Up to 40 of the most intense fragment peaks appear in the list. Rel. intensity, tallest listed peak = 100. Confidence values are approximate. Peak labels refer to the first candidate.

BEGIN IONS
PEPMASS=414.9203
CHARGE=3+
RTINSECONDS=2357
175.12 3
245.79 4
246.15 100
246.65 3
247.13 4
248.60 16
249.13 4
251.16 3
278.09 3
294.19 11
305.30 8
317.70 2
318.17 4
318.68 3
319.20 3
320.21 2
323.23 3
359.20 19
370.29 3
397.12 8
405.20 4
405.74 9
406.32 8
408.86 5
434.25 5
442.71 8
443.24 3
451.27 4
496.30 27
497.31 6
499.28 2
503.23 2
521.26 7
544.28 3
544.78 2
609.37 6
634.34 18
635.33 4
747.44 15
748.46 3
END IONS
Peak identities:
mz,ion
175.12,y1
246.15,y2
248.60,y4++
305.30,y5++
359.20,y3
405.74,y7++
406.32,a1
434.25,b1
442.71,b5++
496.30,y4
497.31,y4 13C
499.28,b6++
503.23,b2-H2O
521.26,b2
609.37,y5
634.34,b3
635.33,b3 13C
747.44,b4
748.46,b4 13C
Assignment: (+304.21)-ESLLHLAR
ID confidence: high, 99%
Intensity explained: 76%
Backbone bonds with an ion: 7 of 7
Measured neutral mass: 1241.739 Da
Stretches of unproven order: none

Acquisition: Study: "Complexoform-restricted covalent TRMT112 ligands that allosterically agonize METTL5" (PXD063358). Source organism: Homo sapiens. Sample details: strain: Ramos; material: cells; extract: streptavidin enrichment of probe-labelled proteins (protein-directed ABPP); method: TMT multiplex, MS3, Orbitrap; multiplexed conditions: DMSO or competitors FWG-1A, FWG-1B, FWG-2A, FWG-2B (50 µM, 3 h) followed by alkyne probes FWG-3A, FWG-3B, FWG-4A, FWG-4B (10 µM, 1 h); fraction: 07. Digestion: trypsin. The data were collected using CID fragmentation. MS2 resolution: low (0.5 m/z tolerance).